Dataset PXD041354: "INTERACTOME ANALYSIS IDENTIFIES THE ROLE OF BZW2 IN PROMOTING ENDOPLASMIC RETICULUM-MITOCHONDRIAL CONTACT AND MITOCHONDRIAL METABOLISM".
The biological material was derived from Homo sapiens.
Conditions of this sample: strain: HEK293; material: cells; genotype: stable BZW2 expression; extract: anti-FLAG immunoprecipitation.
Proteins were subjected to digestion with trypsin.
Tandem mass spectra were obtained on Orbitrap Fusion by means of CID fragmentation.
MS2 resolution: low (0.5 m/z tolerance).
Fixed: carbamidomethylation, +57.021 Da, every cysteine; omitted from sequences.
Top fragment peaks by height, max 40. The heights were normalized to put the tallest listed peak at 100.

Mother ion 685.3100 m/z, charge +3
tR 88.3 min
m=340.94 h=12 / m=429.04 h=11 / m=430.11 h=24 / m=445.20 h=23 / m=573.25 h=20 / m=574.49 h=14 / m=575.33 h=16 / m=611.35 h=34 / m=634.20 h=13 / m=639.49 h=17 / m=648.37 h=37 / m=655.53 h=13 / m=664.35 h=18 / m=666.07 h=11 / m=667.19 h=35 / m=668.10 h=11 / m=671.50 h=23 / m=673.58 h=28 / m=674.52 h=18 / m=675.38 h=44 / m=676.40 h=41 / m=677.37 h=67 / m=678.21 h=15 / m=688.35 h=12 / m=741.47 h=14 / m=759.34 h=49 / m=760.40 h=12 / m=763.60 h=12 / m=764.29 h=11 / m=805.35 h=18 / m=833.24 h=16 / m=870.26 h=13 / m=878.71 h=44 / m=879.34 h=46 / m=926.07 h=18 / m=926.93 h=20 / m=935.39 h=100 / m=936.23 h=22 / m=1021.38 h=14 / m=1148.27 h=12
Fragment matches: y3 +FLR[Label:13C(6)15N(4)] 445.20, y4 +Q 573.25, y5 +D 688.35, y6 +A 759.34, y8 +DF 1021.38, y10(2+) +AE 611.35, y13(2+) +M[Oxidation]GT 764.29, b8 833.24, b11 +AED 1148.27, b12(2+) +F 648.37, b14(2+) +AD 741.47, b15(2+) +Q 805.35, b16(2+) +F 879.34, b17(2+) or y16(2+) 935.39, y6 M+1 760.40
Sequence: GQNDLM[Oxidation]GTAEDFADQFLR[Label:13C(6)15N(4)] (99%)
Chemical formula: C80[13C]6H130N20[15N]4O32S
Calculated mass: 2052.9086 Da
Mass error: -0.2 ppm
Species: Homo sapiens
Neutral mass: 2052.908 Da
Stretches of unproven order: G1-L5, M6-T8, A9-E10, L17-R18